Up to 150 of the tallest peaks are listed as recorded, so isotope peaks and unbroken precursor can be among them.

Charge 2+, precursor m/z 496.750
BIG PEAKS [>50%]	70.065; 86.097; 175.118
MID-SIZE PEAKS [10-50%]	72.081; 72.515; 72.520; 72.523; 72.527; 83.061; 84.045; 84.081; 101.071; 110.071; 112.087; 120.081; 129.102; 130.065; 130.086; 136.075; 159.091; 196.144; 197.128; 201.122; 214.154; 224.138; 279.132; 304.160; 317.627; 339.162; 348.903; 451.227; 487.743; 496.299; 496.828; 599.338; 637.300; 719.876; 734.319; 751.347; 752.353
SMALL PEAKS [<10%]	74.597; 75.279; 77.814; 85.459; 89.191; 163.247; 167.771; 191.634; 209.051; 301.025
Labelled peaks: 175.118 y1 +R, 304.160 y2 +E, 451.227 y3 +F, 637.300 y4 +W, 751.347 y5 +N, 734.319 y5-NH3, 224.138 b2-H2O, 339.162 b3-NH3, 101.071 a1, 214.154 a2, 487.743 precursor-H2O++, 84.045 E-H2O immonium, 86.097 L/I immonium, 112.087 R-NH3 immonium, 120.081 F immonium, 159.091 W immonium, 752.353 y5 13C
Rank 1: QLNWFER, secure
PTMs: none
Molecular formula: C46H65N13O12
Cleavages seen: 5 of 6
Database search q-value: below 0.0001
Source protein: uroporphyrinogen-III C-methyltransferase (hemD, A0A0K2GBE6)
Position in protein: 247-253
Species: Nitrospira moscoviensis
Stretches of unproven order: Q1-L2

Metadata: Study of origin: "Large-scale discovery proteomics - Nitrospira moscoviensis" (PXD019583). Taxonomy: Nitrospira moscoviensis. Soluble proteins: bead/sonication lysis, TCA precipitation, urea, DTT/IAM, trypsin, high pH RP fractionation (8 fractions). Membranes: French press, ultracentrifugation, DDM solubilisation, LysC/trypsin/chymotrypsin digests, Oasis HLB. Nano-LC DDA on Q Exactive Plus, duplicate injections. Digestion enzyme: trypsin.